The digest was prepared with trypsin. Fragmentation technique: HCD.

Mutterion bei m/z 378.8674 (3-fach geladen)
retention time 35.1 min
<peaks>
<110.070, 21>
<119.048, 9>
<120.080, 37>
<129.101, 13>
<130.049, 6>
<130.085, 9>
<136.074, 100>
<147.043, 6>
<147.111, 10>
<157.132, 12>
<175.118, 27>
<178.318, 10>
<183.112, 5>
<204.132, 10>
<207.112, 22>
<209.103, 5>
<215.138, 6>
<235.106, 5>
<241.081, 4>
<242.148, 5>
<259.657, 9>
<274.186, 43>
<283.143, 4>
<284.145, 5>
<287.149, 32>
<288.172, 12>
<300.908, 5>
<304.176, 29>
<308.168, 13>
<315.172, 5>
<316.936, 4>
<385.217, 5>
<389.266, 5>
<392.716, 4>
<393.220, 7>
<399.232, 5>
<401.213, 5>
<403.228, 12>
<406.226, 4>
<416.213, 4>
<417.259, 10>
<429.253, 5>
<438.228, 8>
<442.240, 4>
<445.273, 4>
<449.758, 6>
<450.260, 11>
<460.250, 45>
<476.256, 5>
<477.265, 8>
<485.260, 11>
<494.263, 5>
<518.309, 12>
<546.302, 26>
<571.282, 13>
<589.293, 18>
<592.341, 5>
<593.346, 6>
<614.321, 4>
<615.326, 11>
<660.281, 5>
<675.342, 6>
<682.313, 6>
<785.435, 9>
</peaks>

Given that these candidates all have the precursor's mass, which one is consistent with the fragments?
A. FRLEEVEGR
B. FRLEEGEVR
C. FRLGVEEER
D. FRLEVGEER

B.

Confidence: secure
Fragment assignments: y1 (175.12); y2 (274.19); y3 (403.23); y4 (460.25); y5 (589.29); y7++ (416.21); y8++ (494.26); b2 (304.18); b3 (417.26); b4 (546.30); b5 (675.34); y3-H2O (385.22); y4-H2O (442.24); y5-H2O (571.28); y8-H2O++ (485.26); b2-NH3 (287.15); a3 (389.27); a4 (518.31); int. RLE (399.23); F immonium (120.08)